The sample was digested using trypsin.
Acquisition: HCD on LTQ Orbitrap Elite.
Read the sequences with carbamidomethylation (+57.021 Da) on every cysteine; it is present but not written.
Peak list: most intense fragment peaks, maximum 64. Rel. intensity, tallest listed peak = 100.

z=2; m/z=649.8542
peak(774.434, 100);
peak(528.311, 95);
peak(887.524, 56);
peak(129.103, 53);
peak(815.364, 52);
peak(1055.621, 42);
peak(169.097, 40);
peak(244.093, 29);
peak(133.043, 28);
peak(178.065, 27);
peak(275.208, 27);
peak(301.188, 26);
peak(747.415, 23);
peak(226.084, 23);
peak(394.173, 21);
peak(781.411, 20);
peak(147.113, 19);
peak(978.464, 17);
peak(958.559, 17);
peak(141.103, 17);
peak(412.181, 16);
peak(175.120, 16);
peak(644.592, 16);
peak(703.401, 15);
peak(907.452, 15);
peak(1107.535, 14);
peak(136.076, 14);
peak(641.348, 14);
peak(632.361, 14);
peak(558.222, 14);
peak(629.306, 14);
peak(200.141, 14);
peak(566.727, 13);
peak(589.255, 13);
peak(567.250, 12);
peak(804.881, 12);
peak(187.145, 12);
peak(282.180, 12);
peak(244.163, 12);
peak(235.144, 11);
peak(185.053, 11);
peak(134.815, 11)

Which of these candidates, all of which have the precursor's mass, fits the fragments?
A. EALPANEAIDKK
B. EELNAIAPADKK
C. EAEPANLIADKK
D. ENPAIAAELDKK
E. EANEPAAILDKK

Select D (ENPAIAAELDKK). The number of matched b and y ions is 3 for A, 2 for B, 2 for C, 11 for D and 2 for E.

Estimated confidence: 99%
Peak assignments: y1-H2O (129.103), internal PA-CO (141.103), y1 (147.113), internal PA (169.097), b2-H2O (226.084), b2 (244.093), y2 (275.208), internal PAI (282.180), b4-H2O (394.173), b4 (412.181), y10 2+ (528.311), y5 (632.361), p-NH3 2+ (641.348), y6 (703.401), y7 (774.434), y8 (887.524), y9 (958.559), y10 (1055.621)